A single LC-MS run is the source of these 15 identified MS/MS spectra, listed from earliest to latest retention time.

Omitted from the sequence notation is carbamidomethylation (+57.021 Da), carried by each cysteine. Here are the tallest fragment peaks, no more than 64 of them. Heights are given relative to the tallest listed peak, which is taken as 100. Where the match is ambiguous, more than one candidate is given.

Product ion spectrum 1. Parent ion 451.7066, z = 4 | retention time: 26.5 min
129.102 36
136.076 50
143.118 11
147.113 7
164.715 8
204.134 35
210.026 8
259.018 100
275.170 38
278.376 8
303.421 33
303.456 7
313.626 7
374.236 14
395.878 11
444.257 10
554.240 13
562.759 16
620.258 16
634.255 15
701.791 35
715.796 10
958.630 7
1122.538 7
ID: ATCRNSRCTCYVAGK
Chance of being right: 0.90
Elemental formula: C70H118N26O24S3
Monoisotopic mass: 1802.7974 Da
Mass error: -0.1 ppm
Observed mass: 1802.797 Da
Peak annotations: 129.102 [y1-H2O]; 136.076 [immonium Y]; 147.113 [y1]; 204.134 [y2]; 275.170 [y3]; 374.236 [y4]; 554.240 [b9^2]; 634.255 [b10^2]; 715.796 [b11^2]

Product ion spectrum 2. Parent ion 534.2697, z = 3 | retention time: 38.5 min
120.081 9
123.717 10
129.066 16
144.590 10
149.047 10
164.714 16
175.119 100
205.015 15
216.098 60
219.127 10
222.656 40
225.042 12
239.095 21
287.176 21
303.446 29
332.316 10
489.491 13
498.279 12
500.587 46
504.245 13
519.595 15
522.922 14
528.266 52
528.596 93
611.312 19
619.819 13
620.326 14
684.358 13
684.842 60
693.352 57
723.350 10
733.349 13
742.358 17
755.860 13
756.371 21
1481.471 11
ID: TNFNERHEEIRR
Chance of being right: 0.99
Elemental formula: C66H105N25O22
Monoisotopic mass: 1599.7866 Da
Mass error: +0.4 ppm
From protein: 60S ribosomal protein L7a (Dvir\GJ16679, B4M825)
Taxon: Drosophila virilis
Observed mass: 1599.787 Da
Peak annotations: 120.081 [immonium F]; 175.119 [y1]; 216.098 [b2]; 222.656 [y3^2]; 287.176 [y4^2]; 498.279 [y7^2]; 500.587 [y11^3]; 528.266 [prec-H2O^3]; 528.596 [prec-NH3^3]; 611.312 [y9-NH3^2]; 619.819 [y9^2]; 620.326 [y9^2 iso1]; 684.358 [y10-H2O^2]; 684.842 [y10-NH3^2]; 693.352 [y10^2]

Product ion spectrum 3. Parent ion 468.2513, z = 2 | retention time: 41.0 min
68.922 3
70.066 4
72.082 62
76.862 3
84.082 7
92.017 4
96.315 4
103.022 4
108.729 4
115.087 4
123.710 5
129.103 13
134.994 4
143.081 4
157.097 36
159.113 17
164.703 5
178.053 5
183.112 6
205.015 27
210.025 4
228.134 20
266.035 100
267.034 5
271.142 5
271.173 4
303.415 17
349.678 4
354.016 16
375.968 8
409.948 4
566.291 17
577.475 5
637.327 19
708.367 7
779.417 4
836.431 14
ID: VGAAAGSQFK
Chance of being right: 0.99
Elemental formula: C41H66N12O13
Monoisotopic mass: 934.4872 Da
Mass error: +0.9 ppm
From protein: RRM domain-containing protein (Dvir\GJ22697, B4LZC6)
Taxon: Drosophila virilis
Observed mass: 934.488 Da
Peak annotations: 72.082 [immonium V]; 84.082 [immonium K-NH3]; 115.087 [internal AA-CO]; 129.103 [a2]; 143.081 [internal AA]; 157.097 [b2]; 228.134 [b3]; 271.142 [internal GAAA]; 566.291 [y5]; 637.327 [y6]; 708.367 [y7]; 779.417 [y8]; 836.431 [y9]

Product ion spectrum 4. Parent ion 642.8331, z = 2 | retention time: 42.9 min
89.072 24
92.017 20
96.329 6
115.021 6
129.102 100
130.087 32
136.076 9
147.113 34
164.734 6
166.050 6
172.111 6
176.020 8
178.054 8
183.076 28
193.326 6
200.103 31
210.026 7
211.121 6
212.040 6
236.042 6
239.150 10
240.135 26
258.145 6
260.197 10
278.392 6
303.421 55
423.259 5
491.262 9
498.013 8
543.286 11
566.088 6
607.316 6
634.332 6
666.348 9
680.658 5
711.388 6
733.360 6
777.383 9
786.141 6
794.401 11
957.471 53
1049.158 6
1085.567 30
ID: AQKYQNEYIK
Chance of being right: 0.99
Elemental formula: C58H89N15O18
Monoisotopic mass: 1283.6510 Da
Mass error: +0.5 ppm
From protein: Large ribosomal subunit protein uL30 (Dvir\GJ17944, B4M9C2)
Taxon: Drosophila virilis
Observed mass: 1283.652 Da
Peak annotations: 129.102 [y1-H2O]; 130.087 [y1-NH3]; 136.076 [immonium Y]; 147.113 [y1]; 172.111 [a2]; 183.076 [b2-NH3]; 200.103 [b2]; 260.197 [y2]; 423.259 [y3]; 491.262 [b4]; 543.286 [y8^2]; 607.316 [y9^2]; 666.348 [y5]; 733.360 [b6]; 777.383 [y6-NH3]; 794.401 [y6]; 957.471 [y7]; 1085.567 [y8]

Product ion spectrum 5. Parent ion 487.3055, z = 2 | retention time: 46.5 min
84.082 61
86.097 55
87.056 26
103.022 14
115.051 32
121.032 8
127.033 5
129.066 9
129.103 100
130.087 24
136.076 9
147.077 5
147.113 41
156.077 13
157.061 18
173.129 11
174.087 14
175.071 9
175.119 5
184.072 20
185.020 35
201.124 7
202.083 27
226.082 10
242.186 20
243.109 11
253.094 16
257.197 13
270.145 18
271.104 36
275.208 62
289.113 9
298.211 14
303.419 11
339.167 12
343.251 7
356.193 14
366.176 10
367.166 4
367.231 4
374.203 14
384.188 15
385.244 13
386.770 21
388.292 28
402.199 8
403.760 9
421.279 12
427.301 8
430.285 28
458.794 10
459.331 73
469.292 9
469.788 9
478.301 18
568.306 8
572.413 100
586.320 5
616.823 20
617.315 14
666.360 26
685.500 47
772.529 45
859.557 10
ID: GGSSLLAIKK
Chance of being right: 0.99
Elemental formula: C43H80N12O13
Monoisotopic mass: 972.5968 Da
Mass error: -0.3 ppm
Observed mass: 972.596 Da
Peak annotations: 84.082 [immonium K-NH3]; 86.097 [immonium L/I]; 87.056 [a2]; 115.051 [b2]; 129.103 [y1-H2O]; 130.087 [y1-NH3]; 147.077 [internal SS-CO]; 147.113 [y1]; 157.061 [internal SS-H2O]; 173.129 [internal SL-CO]; 174.087 [a3]; 175.071 [internal SS]; 184.072 [b3-H2O]; 201.124 [internal SL]; 202.083 [b3]; 242.186 [internal IK]; 257.197 [y2-H2O]; 271.104 [b4-H2O]; 275.208 [y2]; 289.113 [b4]; 298.211 [internal LLA]; 343.251 [y6^2]; 374.203 [a5]; 384.188 [b5-H2O]; 385.244 [internal SLLA]; 386.770 [y7^2]; 388.292 [y3]; 402.199 [b5]; 421.279 [y8-H2O^2]; 430.285 [y8^2]; 458.794 [y9^2]; 459.331 [y4]; 478.301 [prec-H2O^2]; 568.306 [b7-H2O]; 572.413 [y5]; 586.320 [b7]; 685.500 [y6]; 772.529 [y7]; 859.557 [y8]

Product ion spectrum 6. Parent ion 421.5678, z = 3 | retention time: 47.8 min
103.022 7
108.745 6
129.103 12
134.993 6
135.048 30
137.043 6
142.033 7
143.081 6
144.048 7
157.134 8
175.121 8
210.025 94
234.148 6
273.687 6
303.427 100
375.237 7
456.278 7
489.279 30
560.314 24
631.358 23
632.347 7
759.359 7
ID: KSMTIAAANSLR
Chance of being right: 0.90
Elemental formula: C52H95N17O17S
Monoisotopic mass: 1261.6813 Da
Mass error: +0.2 ppm
From protein: MADF domain-containing protein (Dvir\GJ13939, B4LIE3)
Taxon: Drosophila virilis
Observed mass: 1261.682 Da
Peak annotations: 175.121 [y1]; 375.237 [y3]; 489.279 [y4]; 560.314 [y5]; 631.358 [y6]; 632.347 [b6]

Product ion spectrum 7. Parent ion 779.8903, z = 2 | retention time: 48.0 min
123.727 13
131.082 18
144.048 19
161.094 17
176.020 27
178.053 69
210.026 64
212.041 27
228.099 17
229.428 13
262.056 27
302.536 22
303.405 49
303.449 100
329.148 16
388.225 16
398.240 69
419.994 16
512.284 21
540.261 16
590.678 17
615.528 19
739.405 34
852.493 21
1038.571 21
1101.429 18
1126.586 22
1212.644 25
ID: SASTSSGELLNNPGPK
Chance of being right: 0.90
Elemental formula: C64H107N19O26
Monoisotopic mass: 1557.7635 Da
Mass error: +1.7 ppm
From protein: Uncharacterized protein, isoform A (Dvir\GJ19678, B4MCM1)
Taxon: Drosophila virilis
Observed mass: 1557.766 Da
Peak annotations: 131.082 [a2]; 228.099 [b3-H2O]; 329.148 [b4-H2O]; 398.240 [y4]; 512.284 [y5]; 739.405 [y7]; 852.493 [y8]; 1038.571 [y10]; 1212.644 [y12]

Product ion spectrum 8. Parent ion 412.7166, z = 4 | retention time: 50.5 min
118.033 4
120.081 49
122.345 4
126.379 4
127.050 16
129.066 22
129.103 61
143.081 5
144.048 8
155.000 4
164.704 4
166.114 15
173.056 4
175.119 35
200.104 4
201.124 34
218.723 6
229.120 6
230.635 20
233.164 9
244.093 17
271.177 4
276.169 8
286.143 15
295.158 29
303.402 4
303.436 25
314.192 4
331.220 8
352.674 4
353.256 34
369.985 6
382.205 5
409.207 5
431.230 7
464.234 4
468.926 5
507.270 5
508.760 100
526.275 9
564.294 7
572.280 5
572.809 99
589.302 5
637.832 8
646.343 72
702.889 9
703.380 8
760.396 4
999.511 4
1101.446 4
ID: AGDLFKAQLDEERR
Chance of being right: 0.99
Elemental formula: C70H114N22O24
Monoisotopic mass: 1646.8376 Da
Mass error: -0.2 ppm
From protein: ATP-dependent RNA helicase (Dvir\GJ19298, B4M1G4)
Taxon: Drosophila virilis
Observed mass: 1646.837 Da
Peak annotations: 120.081 [immonium F]; 129.066 [b2]; 166.114 [y2^2]; 173.056 [internal GD]; 175.119 [y1]; 200.104 [internal AQ]; 201.124 [internal DL-CO]; 229.120 [internal DL]; 230.635 [y3^2]; 244.093 [b3]; 276.169 [internal FK]; 295.158 [y4^2]; 314.192 [y2-NH3]; 331.220 [y2]; 352.674 [y5^2]; 382.205 [y9^3]; 431.230 [y10^3]; 464.234 [y7-H2O^2]; 468.926 [y11^3]; 507.270 [y12^3]; 508.760 [y8^2]; 526.275 [y13^3]; 564.294 [y9-NH3^2]; 572.280 [y4-NH3]; 572.809 [y9^2]; 589.302 [y4]; 637.832 [y10-NH3^2]; 646.343 [y10^2]; 702.889 [y11^2]; 703.380 [b7]; 760.396 [y12^2]

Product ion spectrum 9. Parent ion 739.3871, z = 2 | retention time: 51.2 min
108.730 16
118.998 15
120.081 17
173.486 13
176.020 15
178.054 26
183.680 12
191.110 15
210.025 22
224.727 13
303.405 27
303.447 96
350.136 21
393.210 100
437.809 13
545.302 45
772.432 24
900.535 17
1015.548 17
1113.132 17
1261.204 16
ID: FSDIDKNLPVSSR
Chance of being right: 0.90
Elemental formula: C64H104N18O22
Monoisotopic mass: 1476.7573 Da
Mass error: +1.6 ppm
From protein: Uncharacterized protein (Dvir\GJ21068, B4LN73)
Taxon: Drosophila virilis
Observed mass: 1476.760 Da
Peak annotations: 120.081 [immonium F]; 350.136 [b3]; 545.302 [y5]; 772.432 [y7]; 900.535 [y8]; 1015.548 [y9]

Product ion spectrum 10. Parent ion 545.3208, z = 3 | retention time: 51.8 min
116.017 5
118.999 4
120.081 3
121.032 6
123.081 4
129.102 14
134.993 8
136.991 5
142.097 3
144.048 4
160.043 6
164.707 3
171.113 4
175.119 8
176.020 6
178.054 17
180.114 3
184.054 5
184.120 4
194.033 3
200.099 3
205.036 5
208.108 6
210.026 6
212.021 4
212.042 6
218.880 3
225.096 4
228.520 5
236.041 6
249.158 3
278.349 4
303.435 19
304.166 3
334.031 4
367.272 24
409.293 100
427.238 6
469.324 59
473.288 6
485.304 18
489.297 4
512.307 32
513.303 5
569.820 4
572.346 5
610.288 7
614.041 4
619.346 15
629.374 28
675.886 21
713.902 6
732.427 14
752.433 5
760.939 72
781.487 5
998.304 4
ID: IGIILRDSHGVAQVR
Chance of being right: 0.99
Elemental formula: C71H124N24O20
Monoisotopic mass: 1632.9424 Da
Mass error: -1.1 ppm
Observed mass: 1632.941 Da
Peak annotations: 171.113 [b2]; 175.119 [y1]; 427.238 [y8^2]; 473.288 [y4]; 572.346 [y5]; 619.346 [y11^2]; 629.374 [y6]; 675.886 [y12^2]; 732.427 [y13^2]; 752.433 [y14-NH3^2]; 760.939 [y14^2]; 781.487 [b7]

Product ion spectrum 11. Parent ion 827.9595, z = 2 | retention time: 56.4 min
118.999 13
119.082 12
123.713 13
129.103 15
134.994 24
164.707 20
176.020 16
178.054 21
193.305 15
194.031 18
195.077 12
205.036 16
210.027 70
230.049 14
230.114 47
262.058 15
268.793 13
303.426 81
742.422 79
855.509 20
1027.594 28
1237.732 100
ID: TQSTPITALPVTAAQR
Chance of being right: 0.90
Elemental formula: C71H123N21O24
Monoisotopic mass: 1653.9050 Da
Mass error: -0.3 ppm
From protein: Uncharacterized protein (Dvir\GJ10887, B4M473)
Taxon: Drosophila virilis
Observed mass: 1653.904 Da
Peak annotations: 230.114 [b2]; 742.422 [y7]; 855.509 [y8]; 1027.594 [y10]; 1237.732 [y12]

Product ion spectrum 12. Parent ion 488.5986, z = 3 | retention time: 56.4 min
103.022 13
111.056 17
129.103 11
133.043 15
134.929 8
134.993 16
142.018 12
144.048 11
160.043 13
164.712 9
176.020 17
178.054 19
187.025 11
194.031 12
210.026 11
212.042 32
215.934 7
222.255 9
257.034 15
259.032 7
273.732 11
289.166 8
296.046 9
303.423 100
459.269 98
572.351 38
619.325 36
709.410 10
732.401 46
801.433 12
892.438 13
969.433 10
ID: AVRYELCIGLNR
Chance of being right: 0.90
Elemental formula: C63H106N20O18S
Monoisotopic mass: 1462.7715 Da
Mass error: +1.7 ppm
From protein: 60S ribosomal protein L36 (Dvir\GJ14783, B4MEG0)
Taxon: Drosophila virilis
Observed mass: 1462.774 Da
Peak annotations: 133.043 [immonium C(cam)]; 289.166 [y2]; 459.269 [y4]; 572.351 [y5]; 619.325 [b5]; 732.401 [b6]; 892.438 [b7]

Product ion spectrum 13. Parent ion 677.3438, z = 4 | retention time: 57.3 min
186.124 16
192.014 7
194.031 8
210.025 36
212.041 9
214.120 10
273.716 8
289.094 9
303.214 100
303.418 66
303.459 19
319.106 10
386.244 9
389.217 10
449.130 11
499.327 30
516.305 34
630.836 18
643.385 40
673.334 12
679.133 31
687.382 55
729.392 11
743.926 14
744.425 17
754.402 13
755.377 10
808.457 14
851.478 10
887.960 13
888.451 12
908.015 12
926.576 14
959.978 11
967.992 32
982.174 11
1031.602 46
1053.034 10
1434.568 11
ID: QLLSCAVCCQLLNDPYKPKDKR
Chance of being right: 0.99
Elemental formula: C115H192N34O35S3
Monoisotopic mass: 2705.3451 Da
Mass error: +0.3 ppm
Observed mass: 2705.346 Da
Peak annotations: 303.214 [y2]; 319.106 [internal SCA]; 386.244 [y6^2]; 389.217 [internal PYK]; 449.130 [internal CCQ]; 516.305 [y8^2]; 630.836 [y10^2]; 643.385 [y5]; 673.334 [b6]; 687.382 [y11^2]; 729.392 [internal PYKPKD]; 743.926 [y12^2]; 744.425 [y12^2 iso1]; 754.402 [b7-H2O]; 755.377 [b7-NH3]; 887.960 [y14^2]; 967.992 [y15^2]; 1031.602 [y8]; 1053.034 [y17^2]

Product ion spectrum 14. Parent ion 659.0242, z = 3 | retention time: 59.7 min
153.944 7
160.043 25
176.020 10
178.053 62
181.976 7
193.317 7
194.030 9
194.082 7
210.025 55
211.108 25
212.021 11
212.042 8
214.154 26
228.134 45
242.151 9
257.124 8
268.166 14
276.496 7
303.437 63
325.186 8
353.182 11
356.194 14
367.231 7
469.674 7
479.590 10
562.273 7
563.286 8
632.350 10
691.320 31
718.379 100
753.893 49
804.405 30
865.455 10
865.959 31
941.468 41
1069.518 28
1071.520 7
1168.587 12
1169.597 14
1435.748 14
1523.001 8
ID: VQQIAPGIVQHIEQVCR
Chance of being right: 0.99
Elemental formula: C85H143N27O25S
Monoisotopic mass: 1974.0469 Da
Mass error: +2.0 ppm
From protein: Uncharacterized protein (Dvir\GJ10422, B4M6B5)
Taxon: Drosophila virilis
Observed mass: 1974.051 Da
Peak annotations: 211.108 [b2-NH3]; 214.154 [internal QI-CO]; 228.134 [b2]; 242.151 [internal QI]; 257.124 [internal QQ]; 268.166 [internal PGI]; 356.194 [b3]; 367.231 [internal PGIV]; 562.273 [y4]; 632.350 [internal PGIVQH]; 691.320 [y5]; 718.379 [y12^2]; 753.893 [y13^2]; 804.405 [y6]; 865.455 [y15-H2O^2]; 865.959 [y15-NH3^2]; 941.468 [y7]; 1069.518 [y8]; 1168.587 [y9]; 1169.597 [y9 iso1]; 1435.748 [y12]

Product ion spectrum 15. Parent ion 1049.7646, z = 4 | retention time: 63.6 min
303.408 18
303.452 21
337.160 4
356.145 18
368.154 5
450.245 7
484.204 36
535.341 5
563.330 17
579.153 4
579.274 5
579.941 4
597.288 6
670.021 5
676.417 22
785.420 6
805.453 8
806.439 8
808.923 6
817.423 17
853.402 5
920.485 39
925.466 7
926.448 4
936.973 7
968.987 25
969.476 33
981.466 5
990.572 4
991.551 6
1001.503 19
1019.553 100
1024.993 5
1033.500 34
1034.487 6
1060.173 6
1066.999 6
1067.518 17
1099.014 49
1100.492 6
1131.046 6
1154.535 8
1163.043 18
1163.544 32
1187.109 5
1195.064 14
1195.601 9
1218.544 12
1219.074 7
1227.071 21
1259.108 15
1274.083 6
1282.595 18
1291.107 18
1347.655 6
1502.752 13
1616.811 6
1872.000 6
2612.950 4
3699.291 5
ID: HAQLLLEDVPEEQLQQQMESSEPVVTSQTDTRM[+15.9949]NLR
Chance of being right: 0.90
Elemental formula: C174H287N51O65S2
Monoisotopic mass: 4195.0162 Da
Mass error: +3.1 ppm
Observed mass: 4195.029 Da
Peak annotations: 337.160 [b3]; 356.145 [internal PEE]; 450.245 [b4]; 484.204 [internal PEEQ]; 563.330 [b5]; 597.288 [internal PEEQL]; 676.417 [b6]; 785.420 [y14-CH4SO^2]; 805.453 [b7]; 806.439 [y6]; 817.423 [y14^2]; 920.485 [b8]; 925.466 [y16^2]; 936.973 [y17-CH4SO^2]; 968.987 [y17^2]; 1001.503 [y18-CH4SO^2]; 1019.553 [b9]; 1024.993 [y18-NH3^2]; 1033.500 [y18^2]; 1099.014 [y19^2]; 1131.046 [y20-CH4SO^2]; 1154.535 [y20-NH3^2]; 1163.043 [y20^2]; 1163.544 [y20^2 iso1]; 1218.544 [y21-NH3^2]; 1227.071 [y21^2]; 1259.108 [y22-CH4SO^2]; 1282.595 [y22-NH3^2]; 1291.107 [y22^2]; 1347.655 [y23^2]; 1502.752 [b13]; 1616.811 [y14-NH3]

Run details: Sample organism: Drosophila virilis. Cleaved with trypsin. Spectra from Q Exactive HF, fragmentation method HCD.